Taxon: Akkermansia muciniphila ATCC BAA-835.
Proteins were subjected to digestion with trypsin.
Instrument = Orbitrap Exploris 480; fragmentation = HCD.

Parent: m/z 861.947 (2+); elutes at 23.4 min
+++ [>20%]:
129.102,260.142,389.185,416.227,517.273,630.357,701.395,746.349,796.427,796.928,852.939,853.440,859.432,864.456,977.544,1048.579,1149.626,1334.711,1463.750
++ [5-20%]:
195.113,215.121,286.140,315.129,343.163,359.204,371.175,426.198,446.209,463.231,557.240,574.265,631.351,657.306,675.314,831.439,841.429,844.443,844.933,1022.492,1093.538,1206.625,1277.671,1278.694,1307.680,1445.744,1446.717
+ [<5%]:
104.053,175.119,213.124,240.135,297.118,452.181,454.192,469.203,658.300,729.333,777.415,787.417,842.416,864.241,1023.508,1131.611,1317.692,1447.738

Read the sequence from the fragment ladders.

Given a precursor m/z of 861.947 and a charge of 2+, the neutral mass equals 1721.879 Da.

y series, read from the C-terminus, starting from water plus a proton (19.018):
y1 175.119: +156.101 = R
y3 359.204: +184.085 = tentatively P + S, order unknown
y4 416.227: +57.023 = G
y5 517.273: +101.046 = T
y6 630.357: +113.084 = L/I
y7 701.395: +71.038 = A
y8 864.456: +163.061 = Y
y9 977.544: +113.088 = L/I
y10 1048.579: +71.035 = A
y11 1149.626: +101.047 = T
y12 1277.671: +128.045 = Q
y13 1334.711: +57.040 = G
y14 1463.750: +129.039 = E
Intact peptide (MH+) less the final y ion: 259.14 = tentatively K + M, order unknown

Stepping through the b ions from the N-terminus, beginning from a proton (1.007):
b2 260.142: +259.135 = tentatively K + M, order unknown
b3 389.185: +129.043 = E
b4 446.209: +57.024 = G
b5 574.265: +128.056 = Q
b6 675.314: +101.049 = T
b7 746.349: +71.035 = A
b8 859.432: +113.083 = L/I
b9 1022.492: +163.060 = Y
b10 1093.538: +71.046 = A
b11 1206.625: +113.087 = L/I
b12 1307.680: +101.055 = T

Putting the steps together: [259.135 Da]EGQTALYALTG[184.085 Da]R. This is not a full sequence. L = Leu or Ile.

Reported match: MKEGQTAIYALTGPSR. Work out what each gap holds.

- MK: calculated 259.135, observed 259.135
- PS: calculated 184.085, observed 184.085
The peptide's calculated mass is 1721.877 Da.

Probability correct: 99%
Annotation:
Imm-M 104.053
y1 175.119
b2 260.142
int. EGQ-H2O 297.118
int. EGQ 315.129
int. TGPS 343.163
y3 359.204
b3-H2O 371.175
b3 389.185
y4 416.227
b4 446.209
y5 517.273
b5-NH3 557.240
b5 574.265
y6 630.357
b6-H2O 657.306
b6 675.314
y7 701.395
b7 746.349
y15-H2O(2+) 787.417
y15(2+) 796.427
y15(2+) isotope 796.928
a8 831.439
b8-H2O 841.429
b8-NH3 842.416
precursor-H2O(2+) 852.939
precursor-NH3(2+) 853.440
b8 859.432
y8 864.456
y9 977.544
b9 1022.492
y10 1048.579
b10 1093.538
y11-H2O 1131.611
y11 1149.626
b11 1206.625
y12 1277.671
b12 1307.680
y13-NH3 1317.692
y13 1334.711
y14-H2O 1445.744
y14-NH3 1446.717
y14 1463.750